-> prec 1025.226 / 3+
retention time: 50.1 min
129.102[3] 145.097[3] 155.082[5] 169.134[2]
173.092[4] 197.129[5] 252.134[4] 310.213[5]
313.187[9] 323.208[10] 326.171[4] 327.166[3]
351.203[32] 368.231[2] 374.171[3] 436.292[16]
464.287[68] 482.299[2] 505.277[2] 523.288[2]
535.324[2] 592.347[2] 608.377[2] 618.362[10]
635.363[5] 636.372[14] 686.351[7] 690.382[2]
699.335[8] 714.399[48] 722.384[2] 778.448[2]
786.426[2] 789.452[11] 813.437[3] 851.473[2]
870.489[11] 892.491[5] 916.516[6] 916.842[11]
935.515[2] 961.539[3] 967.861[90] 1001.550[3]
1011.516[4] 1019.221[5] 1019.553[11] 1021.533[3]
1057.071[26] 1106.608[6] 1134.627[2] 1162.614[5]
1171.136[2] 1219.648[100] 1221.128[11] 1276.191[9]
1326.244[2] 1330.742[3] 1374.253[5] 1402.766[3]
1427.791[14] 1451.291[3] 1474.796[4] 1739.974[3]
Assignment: ATPGPVIPEVPFEPSKPPVIEGLSPTVYR
Confidence: confident, 99%
Modified residues: none; Calculated monoisotopic mass: 3072.6536 Da; Measured neutral mass: 3072.656 Da
Labelled peaks:
129.102[3](none) 145.097[3](a2) 155.082[5](b2-H2O) 169.134[2](int(PV-CO))
173.092[4](b2) 197.129[5](int(PV)) 252.134[4](b3-H2O) 310.213[5](int(PVI))
313.187[9](int(PSK)) 323.208[10](int(KPP)) 326.171[4](int(PEV)) 327.166[3](b4)
351.203[32](int(PGPV)) 368.231[2](none) 374.171[3](int(PFE)) 436.292[16](none)
464.287[68](int(PGPVI)) 482.299[2](none) 505.277[2](b6-H2O) 523.288[2](b6)
535.324[2](none) 592.347[2](none) 608.377[2](a7) 618.362[10](b7-H2O)
635.363[5](none) 636.372[14](b7) 686.351[7](int(PFEPSK)) 690.382[2](none)
699.335[8](int(PEVPFE)) 714.399[48](y13^2+) 722.384[2](y6) 778.448[2](y14^2+)
786.426[2](none) 789.452[11](none) 813.437[3](none) 851.473[2](none)
870.489[11](y16^2+) 892.491[5](y8) 916.516[6](none) 916.842[11](none)
935.515[2](y26^3+) 961.539[3](b10) 967.861[90](y27^3+) 1001.550[3](y28^3+)
1011.516[4](none) 1019.221[5](prec-H2O^3+) 1019.553[11](prec-NH3^3+) 1021.533[3](y9)
1057.071[26](y19^2+) 1106.608[6](y20^2+) 1134.627[2](y10) 1162.614[5](y21-NH3^2+)
1171.136[2](y21^2+) 1219.648[100](y22^2+) 1221.128[11](none) 1276.191[9](y23^2+)
1326.244[2](none) 1330.742[3](y12) 1374.253[5](y25^2+) 1402.766[3](y26^2+)
1427.791[14](y13) 1451.291[3](y27^2+) 1474.796[4](none) 1739.974[3](y16)

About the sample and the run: Fragmentation by HCD. Sample: chemically synthesised peptides.